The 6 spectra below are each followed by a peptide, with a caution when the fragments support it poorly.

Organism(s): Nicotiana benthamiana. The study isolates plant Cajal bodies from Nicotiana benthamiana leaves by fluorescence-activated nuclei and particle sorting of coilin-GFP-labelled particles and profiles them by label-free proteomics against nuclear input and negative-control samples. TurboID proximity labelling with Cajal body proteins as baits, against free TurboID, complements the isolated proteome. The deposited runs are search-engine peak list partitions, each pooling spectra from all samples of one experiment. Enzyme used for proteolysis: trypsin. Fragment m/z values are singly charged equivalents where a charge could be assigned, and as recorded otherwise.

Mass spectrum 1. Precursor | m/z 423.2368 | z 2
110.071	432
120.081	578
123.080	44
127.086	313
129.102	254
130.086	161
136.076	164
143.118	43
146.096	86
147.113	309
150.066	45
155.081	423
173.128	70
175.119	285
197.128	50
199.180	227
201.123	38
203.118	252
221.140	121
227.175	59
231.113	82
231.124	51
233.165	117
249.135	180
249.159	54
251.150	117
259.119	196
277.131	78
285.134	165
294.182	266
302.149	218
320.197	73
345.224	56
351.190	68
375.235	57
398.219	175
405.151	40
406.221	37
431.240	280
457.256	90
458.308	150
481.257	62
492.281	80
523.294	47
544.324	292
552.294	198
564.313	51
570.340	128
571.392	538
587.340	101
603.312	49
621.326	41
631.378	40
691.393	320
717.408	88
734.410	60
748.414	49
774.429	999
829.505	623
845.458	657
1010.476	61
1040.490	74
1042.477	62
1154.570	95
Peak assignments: y(1) +K = 147.113 | y(2) +F = 294.182 | y(3) +H = 431.240 | y(4) +I = 544.324 | y(5) +F = 691.393 | y(6) +G = 748.414 | b(2) +[Delta:H(2)C(2)]-AG = 155.081 | b(3) +F = 302.149 | b(5) +IH = 552.294 | y(1)-18 = 129.102 | y(1)-17 = 130.086 | a(2) = 127.086 | internal FIH = 398.219 | imm H = 110.071 | imm F = 120.081
Likeliest peptide: [Delta:H(2)C(2)]-AGFIHFK
Chance of being right: 0.85
Also possible: anything else (0.15)
Intensity explained: 38%
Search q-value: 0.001

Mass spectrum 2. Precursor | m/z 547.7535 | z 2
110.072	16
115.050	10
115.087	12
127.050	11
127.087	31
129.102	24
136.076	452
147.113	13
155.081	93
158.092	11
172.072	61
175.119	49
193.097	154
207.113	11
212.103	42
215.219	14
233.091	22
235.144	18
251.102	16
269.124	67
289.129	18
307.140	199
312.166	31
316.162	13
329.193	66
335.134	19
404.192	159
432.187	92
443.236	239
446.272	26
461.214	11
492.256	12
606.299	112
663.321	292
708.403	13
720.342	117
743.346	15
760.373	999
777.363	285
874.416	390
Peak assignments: y(1) +R = 175.119 | y(5) = 443.236 | y(6) +Y = 606.299 | y(7) +G = 663.321 | y(8) +G = 720.342 | y(9) +G = 777.363 | y(10) +P = 874.416 | b(5) = 432.187 | y(1)-17 = 158.092 | a(2) = 193.097 | a(5) = 404.192 | internal GG = 115.050 | internal PG-28 = 127.087 | internal PG = 155.081 | internal GGG = 172.072 | internal PGG = 212.103 | internal PGGG = 269.124 | internal GGGY = 335.134 | imm Y = 136.076
Likeliest peptide: GYPGGGYPGGGR
Chance of being right: 0.99
Also possible: n/a
Intensity explained: 63%
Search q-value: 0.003
Specificity: one end was not made by the enzyme

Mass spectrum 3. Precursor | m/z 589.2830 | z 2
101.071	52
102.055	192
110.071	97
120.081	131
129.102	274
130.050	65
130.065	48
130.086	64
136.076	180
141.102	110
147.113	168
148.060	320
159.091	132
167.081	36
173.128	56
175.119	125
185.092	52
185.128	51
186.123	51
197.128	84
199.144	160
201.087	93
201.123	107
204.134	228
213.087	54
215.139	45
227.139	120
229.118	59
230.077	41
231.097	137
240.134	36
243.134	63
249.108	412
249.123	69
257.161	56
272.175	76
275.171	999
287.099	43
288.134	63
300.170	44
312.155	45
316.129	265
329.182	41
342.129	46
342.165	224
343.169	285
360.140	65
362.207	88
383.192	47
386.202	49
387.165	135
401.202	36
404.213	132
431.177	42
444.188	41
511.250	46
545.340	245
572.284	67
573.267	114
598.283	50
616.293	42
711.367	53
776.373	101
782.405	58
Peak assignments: y(1) +E = 148.060 | y(2) +T = 249.108 | b(3) +QSL = 329.182 | b(6) +EAS = 616.293 | y(1)-18 = 130.050 | y(2)-18 = 231.097 | y(3)-18 = 360.140 | y(4)-18 = 431.177 | b(3)-17 = 312.155 | b(5)-18 = 511.250 | b(6)-18 = 598.283 | b(7)-18 = 711.367 | b(8)-18 = 782.405 | a(1) = 101.071 | imm E = 102.055
Likeliest peptide: QSLEASLAETE
Chance of being right: 0.90
Also possible: n/a
Intensity explained: 22%
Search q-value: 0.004
Specificity: one end was not made by the enzyme

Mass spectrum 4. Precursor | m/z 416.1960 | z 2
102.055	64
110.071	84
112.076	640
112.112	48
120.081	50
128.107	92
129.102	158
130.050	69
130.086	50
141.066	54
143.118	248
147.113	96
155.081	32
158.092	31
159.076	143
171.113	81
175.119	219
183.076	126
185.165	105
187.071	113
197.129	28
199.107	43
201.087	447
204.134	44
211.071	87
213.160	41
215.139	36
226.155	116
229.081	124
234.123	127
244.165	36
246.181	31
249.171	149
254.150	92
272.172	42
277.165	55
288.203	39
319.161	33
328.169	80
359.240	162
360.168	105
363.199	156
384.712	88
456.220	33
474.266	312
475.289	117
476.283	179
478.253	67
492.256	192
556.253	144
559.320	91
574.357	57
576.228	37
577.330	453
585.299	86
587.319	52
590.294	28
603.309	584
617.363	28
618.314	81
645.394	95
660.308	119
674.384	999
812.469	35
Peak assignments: y(1) +R = 175.119 | y(2) +I = 288.203 | y(3) +A = 359.240 | y(4) +D = 474.266 | y(5) +E = 603.309 | b(2) +[Acetyl]-DA = 229.081 | y(1)-17 = 158.092 | y(5)-18 = 585.299 | b(2)-18 = 211.071 | a(1) = 130.050 | a(2) = 201.087 | imm E = 102.055
Likeliest peptide: [Acetyl]-DAEDAIR
Chance of being right: 0.55
Also possible: anything else (0.45)

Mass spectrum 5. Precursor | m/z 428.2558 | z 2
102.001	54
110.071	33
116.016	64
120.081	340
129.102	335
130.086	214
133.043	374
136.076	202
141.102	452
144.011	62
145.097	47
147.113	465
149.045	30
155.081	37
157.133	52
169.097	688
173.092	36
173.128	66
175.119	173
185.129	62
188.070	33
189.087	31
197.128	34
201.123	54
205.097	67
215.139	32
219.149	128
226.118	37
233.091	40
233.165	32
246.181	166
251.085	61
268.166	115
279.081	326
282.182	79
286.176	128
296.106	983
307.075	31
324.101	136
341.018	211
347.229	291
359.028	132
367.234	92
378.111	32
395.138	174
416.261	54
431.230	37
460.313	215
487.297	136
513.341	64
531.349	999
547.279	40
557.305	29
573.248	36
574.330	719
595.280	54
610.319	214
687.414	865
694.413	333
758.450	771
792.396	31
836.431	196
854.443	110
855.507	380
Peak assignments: y(1) +R = 175.119 | y(3) +LQ = 416.261 | y(4) +A = 487.297 | y(5) +S = 574.330 | y(6) +L = 687.414 | y(7) +A = 758.450 | b(2) +PA = 169.097 | b(3) +L = 282.182 | y(5)-17 = 557.305 | a(2) = 141.102 | prec = 855.507
Likeliest peptide: PALSALQR
Chance of being right: 0.99
Also possible: n/a
Intensity explained: 35%
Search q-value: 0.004

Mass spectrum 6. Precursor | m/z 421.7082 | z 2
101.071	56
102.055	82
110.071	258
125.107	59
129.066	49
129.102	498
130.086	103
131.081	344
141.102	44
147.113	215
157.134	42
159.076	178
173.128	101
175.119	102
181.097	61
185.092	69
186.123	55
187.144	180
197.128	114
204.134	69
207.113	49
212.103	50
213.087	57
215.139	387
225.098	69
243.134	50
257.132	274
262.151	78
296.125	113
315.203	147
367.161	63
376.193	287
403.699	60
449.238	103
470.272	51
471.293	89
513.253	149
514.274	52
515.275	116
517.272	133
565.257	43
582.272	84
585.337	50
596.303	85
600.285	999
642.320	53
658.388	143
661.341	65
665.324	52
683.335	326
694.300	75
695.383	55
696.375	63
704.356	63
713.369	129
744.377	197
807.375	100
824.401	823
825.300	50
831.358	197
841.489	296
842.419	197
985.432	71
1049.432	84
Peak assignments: y(1) +K = 147.113 | y(4) +SSQ = 449.238 | y(5) +F = 596.303 | y(6) +S = 683.335 | b(2) +SA = 159.076 | y(1)-18 = 129.102 | y(1)-17 = 130.086 | y(6)-18 = 665.324 | a(2) = 131.081 | imm Q = 101.071
Likeliest peptide: SASFSSQK as its M+1 isotope
Chance of being right: 0.75
Also possible: SAAYSNTK as its M+1 isotope (0.05); anything else (0.20)